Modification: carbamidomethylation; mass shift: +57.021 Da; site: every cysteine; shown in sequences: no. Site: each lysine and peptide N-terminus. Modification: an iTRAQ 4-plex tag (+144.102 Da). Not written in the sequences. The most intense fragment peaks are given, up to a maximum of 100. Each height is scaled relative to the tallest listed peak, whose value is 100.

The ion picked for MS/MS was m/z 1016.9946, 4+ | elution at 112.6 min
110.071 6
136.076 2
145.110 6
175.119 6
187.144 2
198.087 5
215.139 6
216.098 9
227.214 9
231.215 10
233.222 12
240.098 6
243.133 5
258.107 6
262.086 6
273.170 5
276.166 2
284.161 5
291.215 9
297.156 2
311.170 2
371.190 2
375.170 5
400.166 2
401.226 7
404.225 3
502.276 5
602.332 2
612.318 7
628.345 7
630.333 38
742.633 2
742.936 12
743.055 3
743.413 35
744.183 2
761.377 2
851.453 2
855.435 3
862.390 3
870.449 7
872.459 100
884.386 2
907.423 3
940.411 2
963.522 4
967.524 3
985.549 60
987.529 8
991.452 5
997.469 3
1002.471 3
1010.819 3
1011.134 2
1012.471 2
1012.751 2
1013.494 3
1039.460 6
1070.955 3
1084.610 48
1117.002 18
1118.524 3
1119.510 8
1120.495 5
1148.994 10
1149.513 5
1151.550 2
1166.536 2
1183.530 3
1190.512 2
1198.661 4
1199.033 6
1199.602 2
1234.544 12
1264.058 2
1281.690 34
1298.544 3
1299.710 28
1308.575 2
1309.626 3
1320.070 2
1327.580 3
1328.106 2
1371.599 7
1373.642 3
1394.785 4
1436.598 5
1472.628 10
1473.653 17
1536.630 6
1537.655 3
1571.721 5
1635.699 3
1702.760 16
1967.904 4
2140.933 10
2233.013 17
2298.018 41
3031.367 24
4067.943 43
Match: QQTQLELVNTLEQVGVTCIMVTHDQEEAM[Oxidation]TMATR
Posterior probability: 50%
Next best: QQTQLELVNTLEQVGVTCIMVTHDQEEAMTM[Oxidation]ATR (prob. 45%)
Measured neutral mass: 4063.949 Da
Ions assigned, assuming the first: y1 175.119, y2 276.166, y10 1183.530, y11 1298.544, y13 1536.630, y14 1635.699, y16 2+ 940.411, y18 2140.933, y18 2+ 1070.955, y19 2+ 1120.495, y20 2+ 1148.994, b1 273.170, b2 401.226, b3 502.276, b4 630.333, b5 743.413, b6 872.459, b7 985.549, b8 1084.610, b9 1198.661, b10 1299.710, y9-CH4SO 991.452, y10-CH4SO 1119.510, y11-CH4SO 1234.544, y12-CH4SO 1371.599, y14-CH4SO 1571.721, y15-CH4SO 1702.760, y20-CH4SO 2233.013, y20-CH4SO 2+ 1117.002, b4-H2O 612.318, b6-NH3 855.435, b7-H2O 967.524, b10-H2O 1281.690, b11-H2O 1394.785, p-H2O 4+ 1012.471, p-NH3 4+ 1012.751, internal-TL-CO 187.144, internal-NT-H2O 198.087, internal-TL 215.139, internal-NT 216.098, internal-EQ-H2O 240.098, internal-LE 243.133, internal-EQ 258.107, internal-TC 262.086, internal-QLE 371.190, internal-TCI 375.170, immonium H 110.071, intact tag 145.110

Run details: The sample is from Neisseria gonorrhoeae. Sample conditions: material: cells; medium: GC agar; time: 20 h growth; extract: whole-cell lysate, tryptic peptides; itraq channels: reference strain ATCC 49226 (114) and three cephalosporin-resistant clinical isolates (115, 116, 117). Cleavage enzyme: trypsin. Run on Q Exactive.